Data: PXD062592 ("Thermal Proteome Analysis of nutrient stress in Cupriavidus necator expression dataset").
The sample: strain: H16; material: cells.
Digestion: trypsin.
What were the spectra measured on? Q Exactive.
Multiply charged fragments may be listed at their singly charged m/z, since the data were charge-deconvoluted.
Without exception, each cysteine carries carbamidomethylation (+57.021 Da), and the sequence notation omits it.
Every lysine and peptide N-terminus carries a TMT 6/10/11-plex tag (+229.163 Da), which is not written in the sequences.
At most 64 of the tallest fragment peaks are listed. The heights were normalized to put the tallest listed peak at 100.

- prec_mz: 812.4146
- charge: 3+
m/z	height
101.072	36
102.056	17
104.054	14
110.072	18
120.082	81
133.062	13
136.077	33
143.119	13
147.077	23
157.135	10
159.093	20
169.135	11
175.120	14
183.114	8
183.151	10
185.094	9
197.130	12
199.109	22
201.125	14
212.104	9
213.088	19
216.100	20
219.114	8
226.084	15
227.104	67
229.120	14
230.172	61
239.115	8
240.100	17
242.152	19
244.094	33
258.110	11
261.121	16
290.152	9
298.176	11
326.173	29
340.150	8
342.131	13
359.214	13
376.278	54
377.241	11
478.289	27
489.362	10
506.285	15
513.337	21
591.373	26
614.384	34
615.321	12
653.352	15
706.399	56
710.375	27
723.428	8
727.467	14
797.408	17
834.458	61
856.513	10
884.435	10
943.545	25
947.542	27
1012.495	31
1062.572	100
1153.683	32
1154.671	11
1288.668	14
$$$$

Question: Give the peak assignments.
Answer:
  147.08 y1 +Q
  261.12 y2 +N
  377.24 b1 +F
  478.29 b2 +T
  591.37 b3 +I
  706.40 b4 +D
  834.46 b5 +Q
  947.54 b6 +I
  1062.57 b7 +D
  1288.67 b9 +PE
  244.09 y2-NH3
  290.15 FAA internal
  326.17 IDP internal
  342.13 DPE internal
  615.32 PEVFAA internal
  101.07 Imm-Q
  102.06 Imm-E
  120.08 Imm-F
  230.17 intact tag

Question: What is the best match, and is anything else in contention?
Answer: FTIDQIDPEVFAAIQQENQ (prob. 99%)

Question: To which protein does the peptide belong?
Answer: Serine hydroxymethyltransferase (glyA, Q0K7W0), residues 7 to 25.

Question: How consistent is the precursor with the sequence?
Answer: That is an error of 0.0 ppm, since the calculated m/z is 812.4146.

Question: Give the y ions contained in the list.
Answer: y1 and y2.